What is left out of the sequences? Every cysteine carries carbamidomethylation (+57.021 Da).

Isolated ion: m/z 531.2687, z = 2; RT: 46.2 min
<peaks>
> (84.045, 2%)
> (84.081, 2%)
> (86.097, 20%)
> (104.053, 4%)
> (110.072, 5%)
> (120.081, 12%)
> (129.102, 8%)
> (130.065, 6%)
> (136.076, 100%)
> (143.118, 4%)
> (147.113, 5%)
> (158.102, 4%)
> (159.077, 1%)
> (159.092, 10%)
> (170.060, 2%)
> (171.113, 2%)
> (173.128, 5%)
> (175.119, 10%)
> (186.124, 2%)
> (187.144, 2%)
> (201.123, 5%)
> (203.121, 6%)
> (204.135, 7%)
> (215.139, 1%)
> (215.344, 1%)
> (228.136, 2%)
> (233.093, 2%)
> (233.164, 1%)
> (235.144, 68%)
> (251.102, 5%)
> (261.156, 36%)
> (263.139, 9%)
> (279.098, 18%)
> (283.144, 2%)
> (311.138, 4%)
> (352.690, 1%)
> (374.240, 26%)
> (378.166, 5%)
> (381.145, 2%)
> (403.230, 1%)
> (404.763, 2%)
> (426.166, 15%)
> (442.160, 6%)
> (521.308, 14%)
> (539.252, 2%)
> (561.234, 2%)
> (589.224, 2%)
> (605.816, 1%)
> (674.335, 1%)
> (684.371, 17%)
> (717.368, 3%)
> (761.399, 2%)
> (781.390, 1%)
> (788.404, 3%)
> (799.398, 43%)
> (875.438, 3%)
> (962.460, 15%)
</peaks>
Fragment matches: 136.076 imm Y, 235.144 a2, 799.398 y7, 261.156 y3, 374.240 y4, 86.097 imm L/I, 279.098 int YD, 684.371 y6, 426.166 int DYF, 962.460 y8, 521.308 y5, 120.081 imm F, 263.139 b2, 129.102 y1-18, 204.135 y2, 442.160 int YDY, 378.166 b3, 251.102 int YD-28, 147.113 y1, 311.138 int YF, 143.118 int LG-28, 84.081 imm K-17, 186.124 y2-18, 171.113 int LG, 283.144 int YF-28, 539.252 int DYFL, 228.136 int LGG, 781.390 y7-18
Peptide: VYDYFLGGK, probability 99%
Monoisotopic mass: 1060.5229 Da | Precursor error: -0.1 ppm | Share of listed intensity explained: 84% | Cleavages seen: 8 of 8 | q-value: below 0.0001 | Protein: Methyltransferase (FRAAL4035, Q0RIJ1) | Position in protein: 36-44 | Residues whose order the peaks leave open: none

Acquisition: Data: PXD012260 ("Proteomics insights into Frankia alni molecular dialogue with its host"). Sample: Frankia alni ACN14a. Sample conditions: strain: ACN14a. Digested with trypsin. Run on Q Exactive.